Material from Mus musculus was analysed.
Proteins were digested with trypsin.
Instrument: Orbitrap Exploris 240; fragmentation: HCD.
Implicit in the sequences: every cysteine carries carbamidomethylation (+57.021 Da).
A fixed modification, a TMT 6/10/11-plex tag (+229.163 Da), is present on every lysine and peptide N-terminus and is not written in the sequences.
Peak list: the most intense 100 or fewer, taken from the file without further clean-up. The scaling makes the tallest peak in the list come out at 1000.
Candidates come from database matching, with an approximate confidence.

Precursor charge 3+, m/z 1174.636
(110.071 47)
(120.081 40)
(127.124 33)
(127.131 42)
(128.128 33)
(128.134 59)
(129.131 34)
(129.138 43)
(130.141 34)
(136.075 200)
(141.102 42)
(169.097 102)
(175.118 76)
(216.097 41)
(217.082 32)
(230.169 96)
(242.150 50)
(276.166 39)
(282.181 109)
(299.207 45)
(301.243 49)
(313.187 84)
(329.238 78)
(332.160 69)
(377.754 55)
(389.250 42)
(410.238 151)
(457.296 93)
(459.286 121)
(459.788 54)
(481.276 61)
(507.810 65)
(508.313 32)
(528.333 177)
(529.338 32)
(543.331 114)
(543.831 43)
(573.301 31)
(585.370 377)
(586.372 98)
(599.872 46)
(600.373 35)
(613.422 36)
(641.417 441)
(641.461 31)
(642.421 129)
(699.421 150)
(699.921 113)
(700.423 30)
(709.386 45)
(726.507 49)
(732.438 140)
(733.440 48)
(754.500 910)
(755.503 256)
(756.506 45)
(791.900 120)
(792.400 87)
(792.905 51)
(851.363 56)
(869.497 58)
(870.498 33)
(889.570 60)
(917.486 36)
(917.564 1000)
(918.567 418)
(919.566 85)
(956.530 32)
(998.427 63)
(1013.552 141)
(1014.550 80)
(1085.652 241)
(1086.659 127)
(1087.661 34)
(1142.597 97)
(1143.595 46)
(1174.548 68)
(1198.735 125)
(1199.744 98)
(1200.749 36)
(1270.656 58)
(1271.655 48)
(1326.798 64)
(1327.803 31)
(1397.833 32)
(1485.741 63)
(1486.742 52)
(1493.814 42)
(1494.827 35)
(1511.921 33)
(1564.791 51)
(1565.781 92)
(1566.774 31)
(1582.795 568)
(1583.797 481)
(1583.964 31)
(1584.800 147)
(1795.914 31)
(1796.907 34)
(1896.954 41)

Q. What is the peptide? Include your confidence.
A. VQALIYPALQALDTNVPSQQEGSHFPVLTR
Confidence in the match: 0.99

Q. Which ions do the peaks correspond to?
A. 110.071: H immonium, 120.081: F immonium, 127.124: reporter, 127.131: reporter, 128.128: reporter, 128.134: reporter, 129.131: reporter, 129.138: reporter, 130.141: reporter, 136.075: Y immonium, 141.102: internal PA-CO, 169.097: internal PA, 175.118: y1, 216.097: internal TN, 217.082: internal DT, 230.169: cleaved tag, 242.150: internal LQ, 276.166: y2, 282.181: internal PAL, 301.243: a1, 313.187: internal QAL, 329.238: b1, 332.160: internal YPA, 389.250: y3, 410.238: internal PALQ, 457.296: b2, 481.276: internal PALQA, 528.333: b3, 529.338: b3+i, 585.370: y5, 586.372: y5+i, 613.422: a4, 641.417: b4, 642.421: b4+i, 726.507: a5, 732.438: y6, 733.440: y6+i, 754.500: b5, 755.503: b5+i, 756.506: b5+2i, 791.900: y14^2, 792.400: y14^2+i, 792.905: y14^2+2i, 869.497: y7, 870.498: y7+i, 889.570: a6, 917.564: b6, 918.567: b6+i, 919.566: b6+2i, 956.530: y8, 1013.552: y9, 1014.550: y9+i, 1085.652: b8, 1086.659: b8+i, 1087.661: b8+2i, 1142.597: y10, 1143.595: y10+i, 1198.735: b9, 1199.744: b9+i, 1200.749: b9+2i, 1270.656: y11, 1271.655: y11+i, 1326.798: b10, 1327.803: b10+i, 1397.833: b11, 1485.741: y13, 1486.742: y13+i, 1564.791: y14-H2O, 1565.781: y14-NH3, 1566.774: y14-NH3+i, 1582.795: y14, 1583.797: y14+i, 1584.800: y14+2i, 1795.914: y16, 1796.907: y16+i, 1896.954: y17

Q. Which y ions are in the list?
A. y1, y2, y3, y5, y6, y7, y8, y9, y10, y11, y13, y14, y16 and y17.

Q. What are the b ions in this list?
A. b1, b2, b3, b4, b5, b6, b8, b9, b10 and b11.

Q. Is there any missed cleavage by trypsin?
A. Missed sites: 0.